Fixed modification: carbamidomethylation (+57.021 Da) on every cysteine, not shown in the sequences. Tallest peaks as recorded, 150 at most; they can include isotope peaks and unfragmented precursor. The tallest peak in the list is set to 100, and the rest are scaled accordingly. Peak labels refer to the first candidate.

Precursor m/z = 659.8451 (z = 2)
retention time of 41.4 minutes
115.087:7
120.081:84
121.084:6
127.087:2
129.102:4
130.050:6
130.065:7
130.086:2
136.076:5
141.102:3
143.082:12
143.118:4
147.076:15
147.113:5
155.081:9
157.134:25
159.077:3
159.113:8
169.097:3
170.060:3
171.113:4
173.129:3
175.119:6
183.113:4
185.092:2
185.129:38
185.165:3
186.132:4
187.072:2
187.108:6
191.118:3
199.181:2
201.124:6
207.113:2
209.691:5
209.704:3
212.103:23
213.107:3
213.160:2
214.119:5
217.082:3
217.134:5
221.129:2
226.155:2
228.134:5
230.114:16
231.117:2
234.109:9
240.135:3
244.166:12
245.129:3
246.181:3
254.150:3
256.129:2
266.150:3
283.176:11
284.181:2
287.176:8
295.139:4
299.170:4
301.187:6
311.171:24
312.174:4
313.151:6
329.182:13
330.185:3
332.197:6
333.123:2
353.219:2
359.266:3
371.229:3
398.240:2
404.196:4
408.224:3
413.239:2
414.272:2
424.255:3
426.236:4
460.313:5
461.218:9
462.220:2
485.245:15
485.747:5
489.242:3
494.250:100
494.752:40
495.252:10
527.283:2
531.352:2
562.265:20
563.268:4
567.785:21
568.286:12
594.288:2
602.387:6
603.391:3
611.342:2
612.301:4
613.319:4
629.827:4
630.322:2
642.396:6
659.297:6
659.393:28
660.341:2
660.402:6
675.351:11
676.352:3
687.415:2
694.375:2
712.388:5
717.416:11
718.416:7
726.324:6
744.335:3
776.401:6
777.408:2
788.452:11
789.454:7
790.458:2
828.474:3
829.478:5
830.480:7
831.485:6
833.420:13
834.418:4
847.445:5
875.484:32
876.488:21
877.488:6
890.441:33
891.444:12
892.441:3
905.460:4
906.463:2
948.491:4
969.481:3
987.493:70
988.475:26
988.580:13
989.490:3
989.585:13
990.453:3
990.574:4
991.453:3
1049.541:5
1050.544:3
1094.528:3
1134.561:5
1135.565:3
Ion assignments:
120.081,Imm-F
121.084,Imm-F iso1
127.087,PG-CO internal
129.102,y1-H2O
130.086,y1-NH3
147.113,y1
155.081,PG internal
157.134,a2
159.077,GT internal
185.129,b2
186.132,b2 iso1
212.103,PGG internal
213.107,PGG internal iso1
217.134,FP-CO internal
226.155,y2-H2O
244.166,y2
245.129,FP internal
313.151,PGGT internal
329.182,GGTI internal
330.185,GGTI internal iso1
332.197,b3
404.196,y3
426.236,PGGTI internal
461.218,y4
462.220,y4 iso1
485.245,y10-H2O++
485.747,y10-H2O++ iso1
494.250,y10++
494.752,y10++ iso1
495.252,y10++ iso2
527.283,PGGTIT internal
562.265,y5
563.268,y5 iso1
567.785,y11++
568.286,y11++ iso1
675.351,y6
676.352,y6 iso1
776.401,y7
777.408,y7 iso1
833.420,y8
834.418,y8 iso1
890.441,y9
891.444,y9 iso1
892.441,y9 iso2
969.481,y10-H2O
987.493,y10
1134.561,y11
1135.565,y11 iso1
Best hit: ALFPGGTITGCPK (confident, 99%)
Mods: only the fixed ones
Molecular formula: C59H95N15O17S
Theoretical neutral mass: 1317.6751 Da
Explained intensity: 54%
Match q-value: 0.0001
Taxon: Synechocystis sp.
Precursor neutral mass: 1317.676 Da

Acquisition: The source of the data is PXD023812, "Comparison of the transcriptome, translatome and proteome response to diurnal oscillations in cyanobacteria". Organism of origin: Synechocystis sp. PCC 6803 substr. GT-I. The study asks why oscillating transcription under day-night cycles does not translate into oscillating protein levels in cyanobacteria. Synechocystis sp. PCC 6803 was grown in a turbidostat photobioreactor under an artificial sinusoidal day-night light regime and sampled at five diurnal time points in duplicate. The runs are the shotgun proteomics layer of a transcriptome, translatome and proteome comparison. Sample conditions: strain: PCC 6803 substrain GT-I; material: cells; medium: BG-11; setting: turbidostat photobioreactor, artificial day-night light regime, 7% CO2. Peptides were generated by digestion with trypsin. Acquired on Q Exactive HF with HCD.